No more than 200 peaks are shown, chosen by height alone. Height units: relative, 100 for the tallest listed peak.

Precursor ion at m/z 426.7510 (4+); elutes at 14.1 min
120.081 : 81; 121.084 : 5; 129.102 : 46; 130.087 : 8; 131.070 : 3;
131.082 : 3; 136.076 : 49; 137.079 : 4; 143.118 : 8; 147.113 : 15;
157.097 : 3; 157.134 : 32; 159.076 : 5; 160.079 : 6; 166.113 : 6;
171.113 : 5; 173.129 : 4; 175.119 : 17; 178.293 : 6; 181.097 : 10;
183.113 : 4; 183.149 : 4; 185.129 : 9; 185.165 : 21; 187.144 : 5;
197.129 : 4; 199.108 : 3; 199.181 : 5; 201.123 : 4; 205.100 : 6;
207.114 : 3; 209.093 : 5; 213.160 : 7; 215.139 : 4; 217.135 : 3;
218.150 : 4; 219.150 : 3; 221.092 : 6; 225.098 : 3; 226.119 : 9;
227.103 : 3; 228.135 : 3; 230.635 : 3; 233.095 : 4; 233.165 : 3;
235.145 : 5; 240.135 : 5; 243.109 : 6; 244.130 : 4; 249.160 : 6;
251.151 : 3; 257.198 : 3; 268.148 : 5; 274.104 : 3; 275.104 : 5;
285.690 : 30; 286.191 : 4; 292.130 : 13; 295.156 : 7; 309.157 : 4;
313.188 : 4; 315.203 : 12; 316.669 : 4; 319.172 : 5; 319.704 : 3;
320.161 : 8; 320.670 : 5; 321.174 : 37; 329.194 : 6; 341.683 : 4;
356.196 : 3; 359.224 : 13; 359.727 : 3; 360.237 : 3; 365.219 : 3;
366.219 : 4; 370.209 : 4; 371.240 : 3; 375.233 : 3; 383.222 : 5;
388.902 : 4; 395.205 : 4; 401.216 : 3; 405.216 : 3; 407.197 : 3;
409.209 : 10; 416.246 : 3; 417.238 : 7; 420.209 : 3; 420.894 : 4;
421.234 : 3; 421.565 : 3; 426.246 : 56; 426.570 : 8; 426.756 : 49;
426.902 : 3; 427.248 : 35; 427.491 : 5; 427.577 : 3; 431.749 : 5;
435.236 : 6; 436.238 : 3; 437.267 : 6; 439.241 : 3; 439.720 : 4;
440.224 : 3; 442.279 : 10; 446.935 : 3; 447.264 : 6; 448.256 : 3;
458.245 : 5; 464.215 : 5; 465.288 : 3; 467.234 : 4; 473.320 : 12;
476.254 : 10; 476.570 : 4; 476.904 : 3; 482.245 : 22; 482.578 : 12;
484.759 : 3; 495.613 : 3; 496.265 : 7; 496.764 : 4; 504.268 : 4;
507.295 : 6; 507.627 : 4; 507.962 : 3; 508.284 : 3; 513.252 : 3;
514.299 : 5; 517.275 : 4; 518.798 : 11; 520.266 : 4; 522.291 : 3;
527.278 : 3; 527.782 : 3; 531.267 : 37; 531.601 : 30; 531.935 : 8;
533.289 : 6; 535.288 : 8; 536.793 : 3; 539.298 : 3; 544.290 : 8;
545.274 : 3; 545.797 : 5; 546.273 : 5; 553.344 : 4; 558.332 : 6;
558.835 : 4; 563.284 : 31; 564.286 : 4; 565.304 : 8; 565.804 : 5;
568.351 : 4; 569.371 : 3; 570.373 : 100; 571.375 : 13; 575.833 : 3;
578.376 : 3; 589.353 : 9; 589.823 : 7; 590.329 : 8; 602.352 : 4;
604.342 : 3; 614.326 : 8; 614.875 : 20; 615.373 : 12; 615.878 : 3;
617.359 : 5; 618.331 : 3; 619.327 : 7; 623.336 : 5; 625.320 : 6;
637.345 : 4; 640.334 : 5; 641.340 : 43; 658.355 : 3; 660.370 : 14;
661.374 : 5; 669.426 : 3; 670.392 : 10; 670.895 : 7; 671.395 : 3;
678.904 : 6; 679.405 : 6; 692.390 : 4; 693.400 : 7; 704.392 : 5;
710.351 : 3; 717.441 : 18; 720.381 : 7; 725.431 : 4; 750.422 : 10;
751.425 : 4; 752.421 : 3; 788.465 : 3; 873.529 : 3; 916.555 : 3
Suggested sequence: ALYQLAQKKPFTPAK 0.99
PTMs: none | Elemental formula: C81H130N20O20 | Theoretical neutral mass: 1702.9770 Da | Backbone bonds with an ion: 10 of 14 | Organism: Mus musculus | Measured neutral mass: 1702.975 Da | Stretches of unproven order: A1-L2, K9-T12
Fragment annotation: 120.081 -> Imm-F, 121.084 -> Imm-F 13C, 129.102 -> y1-H2O, 130.087 -> y1-NH3, 136.076 -> Imm-Y, 137.079 -> Imm-Y 13C, 147.113 -> y1, 157.134 -> a2, 185.129 -> b2, 201.123 -> y2-NH3, 218.150 -> y2, 313.188 -> internal QLA, 315.203 -> y3, 405.216 -> internal LYQ, 448.256 -> a4, 458.245 -> b4-H2O, 476.254 -> b4, 507.295 -> y13+++, 507.627 -> y13+++ 13C, 507.962 -> y13+++ 13C2, 514.299 -> b9-NH3++, 558.332 -> y10++, 558.835 -> y10++ 13C, 614.875 -> y11++, 615.373 -> y11++ 13C, 615.878 -> y11++ 13C2, 660.370 -> b6, 661.374 -> b6 13C, 670.392 -> y12-NH3++, 670.895 -> y12-NH3++ 13C, 671.395 -> y12-NH3++ 13C2, 678.904 -> y12++, 679.405 -> y12++ 13C, 788.465 -> y7, 916.555 -> y8
Another precursor seems to contribute: DKYGVFPLRGK (3+, m/z 427.24): 244.130 -> b2, 360.237 -> y3, 464.215 -> b4, 473.320 -> y4, 563.284 -> b5, 570.373 -> y5, 710.351 -> b6, 717.441 -> y6, 873.529 -> y8

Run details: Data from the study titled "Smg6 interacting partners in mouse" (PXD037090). organism=Mus musculus. Conditions of this sample: material: chromatoid body from testis; genotype: control (Smg6 floxed, Ngn3-Cre negative); extract: DDX4 immunoprecipitation (chromatoid body isolation). The proteins underwent trypsin digestion. Recorded with HCD fragmentation (instrument: LTQ Orbitrap Elite).